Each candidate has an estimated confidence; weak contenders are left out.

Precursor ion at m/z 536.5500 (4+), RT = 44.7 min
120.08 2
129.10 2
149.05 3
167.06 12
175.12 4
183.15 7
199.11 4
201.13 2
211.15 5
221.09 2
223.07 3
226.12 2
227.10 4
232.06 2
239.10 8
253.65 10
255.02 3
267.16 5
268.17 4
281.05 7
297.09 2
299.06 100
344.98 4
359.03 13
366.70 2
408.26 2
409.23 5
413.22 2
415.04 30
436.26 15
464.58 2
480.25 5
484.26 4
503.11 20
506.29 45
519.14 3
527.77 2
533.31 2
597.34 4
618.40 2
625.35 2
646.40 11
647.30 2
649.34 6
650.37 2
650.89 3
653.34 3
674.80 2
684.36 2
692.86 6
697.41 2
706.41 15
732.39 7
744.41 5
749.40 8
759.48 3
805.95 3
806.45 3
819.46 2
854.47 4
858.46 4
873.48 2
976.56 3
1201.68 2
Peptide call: PLGPAPLLSPRPSQPEPPHR
Est. probability: 90%
Modifications: none
Mass error: +0.5 ppm
Intensity explained: 37%
Cleavages seen: 11 of 19
Protein's organism: Homo sapiens
Precursor neutral mass: 2142.171 Da
Order taken from the database: P1-L2, P4-A5, P10-Q14, P15-E16, P18-H19
Annotation: 175.12 is y1 | 409.23 is y3 | 506.29 is y4 | 253.65 is y4(2+) | 732.39 is y6 | 366.70 is y6(2+) | 649.34 is y11(2+) | 749.40 is y13(2+) | 805.95 is y14(2+) | 854.47 is y15(2+) | 211.15 is b2 | 268.17 is b3 | 436.26 is b5 | 533.31 is b6 | 646.40 is b7 | 759.48 is b8 | 706.41 is b14(2+) | 819.46 is b16(2+) | 697.41 is b14-H2O(2+) | 183.15 is a2 | 408.26 is a5 | 618.40 is a7 | 226.12 is GPA internal | 806.45 is y14(2+) isotope

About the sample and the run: In terms of species, the sample is from Homo sapiens. Peptide fragmentation: HCD.